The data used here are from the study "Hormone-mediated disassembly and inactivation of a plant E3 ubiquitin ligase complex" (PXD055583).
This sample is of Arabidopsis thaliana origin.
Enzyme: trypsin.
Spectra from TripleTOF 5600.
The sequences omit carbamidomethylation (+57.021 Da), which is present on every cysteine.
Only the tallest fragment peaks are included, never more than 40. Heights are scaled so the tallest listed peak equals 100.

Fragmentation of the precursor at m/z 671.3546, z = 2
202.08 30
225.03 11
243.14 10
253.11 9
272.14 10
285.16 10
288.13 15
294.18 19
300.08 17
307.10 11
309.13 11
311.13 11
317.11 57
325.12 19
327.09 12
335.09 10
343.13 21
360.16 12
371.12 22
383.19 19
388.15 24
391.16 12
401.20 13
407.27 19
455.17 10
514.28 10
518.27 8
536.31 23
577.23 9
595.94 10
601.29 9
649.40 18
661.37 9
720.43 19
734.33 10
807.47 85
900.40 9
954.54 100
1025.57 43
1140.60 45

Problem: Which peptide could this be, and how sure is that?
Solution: SNDAFSALEIFK
Match confidence: confident, 99%

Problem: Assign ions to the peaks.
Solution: 954.54 is y8; 807.47 is y7; 317.11 is b3; 1140.60 is y10; 1025.57 is y9; 202.08 is b2; 388.15 is b4; 536.31 is y4; 371.12 is b4-NH3; 294.18 is y2; 407.27 is y3; 720.43 is y6; 649.40 is y5; 300.08 is b3-NH3; 243.14 is LE internal

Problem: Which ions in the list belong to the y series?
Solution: y2, y3, y4, y5, y6, y7, y8, y9 and y10.

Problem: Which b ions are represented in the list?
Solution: b2, b3 and b4.